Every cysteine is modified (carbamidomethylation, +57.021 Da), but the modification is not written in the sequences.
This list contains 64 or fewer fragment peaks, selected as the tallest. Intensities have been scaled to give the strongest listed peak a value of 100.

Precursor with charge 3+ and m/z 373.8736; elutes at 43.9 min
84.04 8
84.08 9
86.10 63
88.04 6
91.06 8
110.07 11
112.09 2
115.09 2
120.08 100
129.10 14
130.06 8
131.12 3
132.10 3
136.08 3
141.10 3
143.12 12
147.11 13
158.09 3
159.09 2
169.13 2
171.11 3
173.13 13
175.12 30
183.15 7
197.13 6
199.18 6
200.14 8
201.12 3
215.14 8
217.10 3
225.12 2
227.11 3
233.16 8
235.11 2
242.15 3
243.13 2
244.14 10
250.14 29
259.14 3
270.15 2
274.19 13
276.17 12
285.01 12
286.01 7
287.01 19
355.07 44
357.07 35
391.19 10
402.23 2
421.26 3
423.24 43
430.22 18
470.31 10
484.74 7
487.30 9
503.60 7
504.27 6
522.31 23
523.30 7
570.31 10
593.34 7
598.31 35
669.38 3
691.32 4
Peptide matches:
* SRWPAVFTR (0.99)
Modifications: none; Monoisotopic mass: 1118.5985 Da; Precursor mass error: +0.4 ppm; Explained intensity: 39%; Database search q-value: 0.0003; Measured neutral mass: 1118.599 Da; Order not shown by the fragments: S1-R2
Labelled peaks: 112.09 imm R-NH3, 120.08 imm F, 158.09 y1-NH3, 159.09 imm W, 175.12 y1, 227.11 b2-NH3, 244.14 b2, 259.14 y2-NH3, 276.17 y2, 402.23 a3, 423.24 y3, 430.22 b3, 522.31 y4, 570.31 a5, 593.34 y5, 598.31 b5

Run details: Sample source (organism): Homo sapiens. Experimental condition: material: depleted plasma; treatment: adalimumab; clinical group: axial spondyloarthritis, non-responder. Peptides were produced with trypsin as the protease. The instrument was Q Exactive HF.